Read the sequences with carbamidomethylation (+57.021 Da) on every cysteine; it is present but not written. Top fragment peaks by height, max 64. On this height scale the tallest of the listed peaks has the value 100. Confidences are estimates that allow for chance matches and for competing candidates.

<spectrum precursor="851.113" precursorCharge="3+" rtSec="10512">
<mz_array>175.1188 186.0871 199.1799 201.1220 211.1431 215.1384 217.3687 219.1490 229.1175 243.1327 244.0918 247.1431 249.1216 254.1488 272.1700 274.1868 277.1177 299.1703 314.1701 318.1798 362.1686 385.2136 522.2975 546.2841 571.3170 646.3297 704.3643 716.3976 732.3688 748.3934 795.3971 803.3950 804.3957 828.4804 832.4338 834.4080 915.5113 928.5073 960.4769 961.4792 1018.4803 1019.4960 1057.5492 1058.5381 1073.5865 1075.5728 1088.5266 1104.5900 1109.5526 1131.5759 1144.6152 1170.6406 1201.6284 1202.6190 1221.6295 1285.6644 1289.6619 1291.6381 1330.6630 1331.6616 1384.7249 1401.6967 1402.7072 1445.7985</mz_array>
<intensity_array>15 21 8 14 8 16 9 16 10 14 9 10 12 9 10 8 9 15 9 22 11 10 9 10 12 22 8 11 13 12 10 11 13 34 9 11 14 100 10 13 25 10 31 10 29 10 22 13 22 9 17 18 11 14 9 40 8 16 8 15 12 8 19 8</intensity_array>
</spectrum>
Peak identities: 175.1188 = y1, 272.1700 = y2, 803.3950 = y7, 1291.6381 = y11, 646.3297 = y11²⁺, 199.1799 = a2
Call: LLPPQTSGLNPAAPPFFPSFAEPR
Confidence: 0.60
Neutral mass: 2550.317 Da
Probably mixed in: GQLAEIQEVWEELR (2+), giving 186.0871 = b2, 299.1703 = b3, 546.2841 = y4, 960.4769 = y7, 1088.5266 = y8, 1330.6630 = y10, 1401.6967 = y11

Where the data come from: Taxon: Danio rerio. Protease used: trypsin. Instrument | Q Exactive.